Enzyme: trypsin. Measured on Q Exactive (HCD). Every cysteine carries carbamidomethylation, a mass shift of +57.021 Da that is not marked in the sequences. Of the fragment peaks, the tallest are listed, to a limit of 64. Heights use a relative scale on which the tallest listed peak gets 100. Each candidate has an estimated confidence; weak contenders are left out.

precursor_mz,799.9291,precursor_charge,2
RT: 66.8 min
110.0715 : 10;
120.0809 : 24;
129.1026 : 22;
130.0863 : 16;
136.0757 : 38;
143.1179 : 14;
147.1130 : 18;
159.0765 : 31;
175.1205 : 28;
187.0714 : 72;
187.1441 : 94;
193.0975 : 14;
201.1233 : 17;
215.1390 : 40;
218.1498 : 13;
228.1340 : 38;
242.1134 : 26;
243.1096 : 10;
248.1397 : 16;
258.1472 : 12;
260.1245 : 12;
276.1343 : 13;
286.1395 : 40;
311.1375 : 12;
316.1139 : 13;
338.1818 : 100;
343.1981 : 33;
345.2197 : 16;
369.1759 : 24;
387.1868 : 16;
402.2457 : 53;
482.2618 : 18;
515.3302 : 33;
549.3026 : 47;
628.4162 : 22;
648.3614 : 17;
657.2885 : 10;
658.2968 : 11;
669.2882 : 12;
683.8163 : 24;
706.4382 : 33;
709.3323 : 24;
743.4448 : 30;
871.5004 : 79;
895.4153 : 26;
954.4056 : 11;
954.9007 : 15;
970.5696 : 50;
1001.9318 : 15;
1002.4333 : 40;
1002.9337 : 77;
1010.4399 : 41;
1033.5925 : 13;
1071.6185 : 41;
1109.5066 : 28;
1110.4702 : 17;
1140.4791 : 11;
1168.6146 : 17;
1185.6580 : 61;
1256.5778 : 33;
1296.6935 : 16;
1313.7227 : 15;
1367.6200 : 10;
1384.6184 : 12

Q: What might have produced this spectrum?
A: GEVQNTVQDILGGLR
Match confidence: 99%

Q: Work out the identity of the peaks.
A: 159.0765 a2 | 175.1205 y1 | 187.0714 b2 | 228.1340 internal LGG | 258.1472 a3 | 286.1395 b3 | 402.2457 y4 | 515.3302 y5 | 628.4162 y6 | 648.3614 y12-H2O²⁺ | 743.4448 y7 | 871.5004 y8 | 970.5696 y9 | 1071.6185 y10 | 1185.6580 y11 | 1296.6935 y12-NH3 | 1313.7227 y12
Likely interfering peptide: TIQFVDWCPTGFK (2+), giving 147.1130 y1 | 215.1390 b2 | 343.1981 b3 | 549.3026 y5 | 709.3323 y6 | 895.4153 y7 | 1010.4399 y8 | 1109.5066 y9 | 1256.5778 y10